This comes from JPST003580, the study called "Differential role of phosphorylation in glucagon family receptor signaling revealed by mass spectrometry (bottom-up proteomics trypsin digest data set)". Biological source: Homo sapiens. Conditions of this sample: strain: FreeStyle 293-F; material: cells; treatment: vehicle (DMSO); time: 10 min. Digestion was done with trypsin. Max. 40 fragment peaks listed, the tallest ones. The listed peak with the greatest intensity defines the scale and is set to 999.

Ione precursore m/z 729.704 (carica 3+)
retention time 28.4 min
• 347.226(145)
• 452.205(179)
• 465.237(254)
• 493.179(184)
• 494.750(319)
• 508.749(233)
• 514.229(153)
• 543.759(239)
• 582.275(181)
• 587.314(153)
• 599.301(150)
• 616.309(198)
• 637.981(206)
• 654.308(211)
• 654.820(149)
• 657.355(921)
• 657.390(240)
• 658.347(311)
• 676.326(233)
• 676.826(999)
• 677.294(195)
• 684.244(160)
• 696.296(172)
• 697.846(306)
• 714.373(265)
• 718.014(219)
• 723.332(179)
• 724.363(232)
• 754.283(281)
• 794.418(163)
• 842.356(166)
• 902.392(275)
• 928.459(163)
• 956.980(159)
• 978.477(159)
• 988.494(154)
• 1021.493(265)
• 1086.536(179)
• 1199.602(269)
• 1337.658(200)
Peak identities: 494.750 is y8²⁺; 514.229 is b4; 543.759 is b10²⁺; 657.355 is y6; 677.294 is b5; 794.418 is y7; 988.494 is y8; 1086.536 is b10; 1199.602 is b11
Possible sequences:
1. RDQNYPGAIAIH[Carbamidomethyl]HPNVAEK [0.40]